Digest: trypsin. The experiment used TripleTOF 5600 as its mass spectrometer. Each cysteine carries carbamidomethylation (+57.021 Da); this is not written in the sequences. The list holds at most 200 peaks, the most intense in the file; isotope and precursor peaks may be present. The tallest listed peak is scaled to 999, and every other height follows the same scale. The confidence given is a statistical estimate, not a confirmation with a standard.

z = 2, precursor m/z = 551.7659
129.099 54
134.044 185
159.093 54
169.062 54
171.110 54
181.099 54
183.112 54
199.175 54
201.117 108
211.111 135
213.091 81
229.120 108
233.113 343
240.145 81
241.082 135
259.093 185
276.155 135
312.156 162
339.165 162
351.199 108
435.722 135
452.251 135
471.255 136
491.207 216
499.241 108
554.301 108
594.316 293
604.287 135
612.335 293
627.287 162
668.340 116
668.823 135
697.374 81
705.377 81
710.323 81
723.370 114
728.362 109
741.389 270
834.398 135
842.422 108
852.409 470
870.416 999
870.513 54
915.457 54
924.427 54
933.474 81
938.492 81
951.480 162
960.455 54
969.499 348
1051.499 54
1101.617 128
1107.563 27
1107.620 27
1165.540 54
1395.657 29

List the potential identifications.
AATGPTIEEVD - confident, 99%

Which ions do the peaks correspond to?
134.044 (y1), 233.113 (y2), 491.207 (y4), 604.287 (y5), 960.455 (y9), 612.335 (b7), 741.389 (b8), 870.416 (b9), 969.499 (b10), 594.316 (b7-H2O), 723.370 (b8-H2O), 852.409 (b9-H2O), 951.480 (b10-H2O), 842.422 (a9), 229.120 (int. EV), 241.082 (int. EE-H2O), 259.093 (int. EE)